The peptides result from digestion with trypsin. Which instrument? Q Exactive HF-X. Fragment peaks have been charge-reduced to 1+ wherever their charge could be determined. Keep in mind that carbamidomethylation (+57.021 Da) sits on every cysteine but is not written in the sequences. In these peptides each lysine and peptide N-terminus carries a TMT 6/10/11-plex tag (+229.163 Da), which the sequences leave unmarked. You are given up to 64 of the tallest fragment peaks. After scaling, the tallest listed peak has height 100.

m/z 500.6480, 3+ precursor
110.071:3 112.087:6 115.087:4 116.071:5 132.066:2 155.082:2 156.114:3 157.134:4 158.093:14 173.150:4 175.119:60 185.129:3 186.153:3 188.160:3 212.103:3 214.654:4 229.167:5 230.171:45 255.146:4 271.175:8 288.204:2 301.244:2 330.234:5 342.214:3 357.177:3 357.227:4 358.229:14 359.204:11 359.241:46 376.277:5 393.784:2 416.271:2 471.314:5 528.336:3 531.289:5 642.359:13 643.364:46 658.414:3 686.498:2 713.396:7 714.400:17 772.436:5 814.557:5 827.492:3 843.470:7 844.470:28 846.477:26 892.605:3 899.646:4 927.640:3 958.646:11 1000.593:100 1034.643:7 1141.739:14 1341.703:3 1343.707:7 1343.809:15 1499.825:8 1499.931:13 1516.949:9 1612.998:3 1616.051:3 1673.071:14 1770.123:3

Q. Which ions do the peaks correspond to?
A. 112.087 Imm-R-NH3 | 158.093 y1-NH3 | 175.119 y1 | 230.171 intact tag | 255.146 y2-NH3 | 301.244 a1 | 359.204 y3 | 686.498 b2 | 814.557 b3 | 899.646 a4 | 927.640 b4 | 1141.739 b6 | 1499.931 parent

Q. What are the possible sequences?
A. VKQIVDSPR (95%)

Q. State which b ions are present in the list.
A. b2, b3, b4 and b6.

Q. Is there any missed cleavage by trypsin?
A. Yes: after K2 (1 in all).